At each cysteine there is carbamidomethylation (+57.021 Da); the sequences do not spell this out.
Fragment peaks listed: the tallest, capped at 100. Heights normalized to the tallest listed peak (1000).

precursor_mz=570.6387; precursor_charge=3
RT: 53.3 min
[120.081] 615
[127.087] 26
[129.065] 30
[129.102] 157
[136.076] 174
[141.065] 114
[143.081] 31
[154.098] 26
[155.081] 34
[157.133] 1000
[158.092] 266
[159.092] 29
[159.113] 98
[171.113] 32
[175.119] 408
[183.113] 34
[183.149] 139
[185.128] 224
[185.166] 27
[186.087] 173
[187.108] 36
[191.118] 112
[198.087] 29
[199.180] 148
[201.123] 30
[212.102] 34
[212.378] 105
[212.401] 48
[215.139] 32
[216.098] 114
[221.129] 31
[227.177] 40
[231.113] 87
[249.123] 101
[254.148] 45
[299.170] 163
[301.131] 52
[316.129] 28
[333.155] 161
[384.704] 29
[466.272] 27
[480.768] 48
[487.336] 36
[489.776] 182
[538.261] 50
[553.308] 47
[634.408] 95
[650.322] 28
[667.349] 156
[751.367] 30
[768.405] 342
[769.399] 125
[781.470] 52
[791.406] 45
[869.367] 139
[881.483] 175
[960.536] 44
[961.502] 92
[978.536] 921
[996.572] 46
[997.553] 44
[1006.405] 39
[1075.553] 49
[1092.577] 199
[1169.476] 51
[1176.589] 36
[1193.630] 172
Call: AINAFTNPLTNSYKR - high, 99%
Mass error: +2.7 ppm | Backbone bonds with an ion: 11 of 14 | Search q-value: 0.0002 | Residues the ladder does not order: A1-I2, A4-F5, Y13-K14
Fragment matches:
- 157.133: a2
- 978.536: y8
- 120.081: Imm-F
- 175.119: y1
- 768.405: y6
- 158.092: y1-NH3
- 185.128: b2
- 1092.577: y9
- 489.776: y8++
- 881.483: y7
- 136.076: Imm-Y
- 186.087: internal-NA
- 1193.630: y10
- 299.170: b3
- 333.155: internal-NAF
- 667.349: y5
- 216.098: internal-TN
- 249.123: internal-FT
- 961.502: y8-NH3
- 231.113: internal-FT-H2O
- 1075.553: y9-NH3
- 480.768: y8-H2O++
- 553.308: y4
- 1176.589: y10-NH3
- 212.102: internal-NP
- 215.139: internal-LT
- 221.129: internal-FT-CO
- 751.367: y6-NH3
- 198.087: internal-TN-H2O
- 384.704: y6++
- 650.322: y5-NH3
- 466.272: y3

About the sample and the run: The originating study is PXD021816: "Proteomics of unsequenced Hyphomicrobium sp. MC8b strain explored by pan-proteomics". The biological material was derived from Hyphomicrobium sp. MC8b. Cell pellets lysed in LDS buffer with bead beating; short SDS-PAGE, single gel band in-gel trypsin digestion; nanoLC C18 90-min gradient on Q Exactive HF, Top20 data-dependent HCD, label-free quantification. Recorded for this sample: strain: MC8b; material: cells; medium: mineral minimal medium; time: exponential phase; genome: PRJEB40967. The peptides come from proteins digested with trypsin. What were the spectra measured on? Q Exactive HF.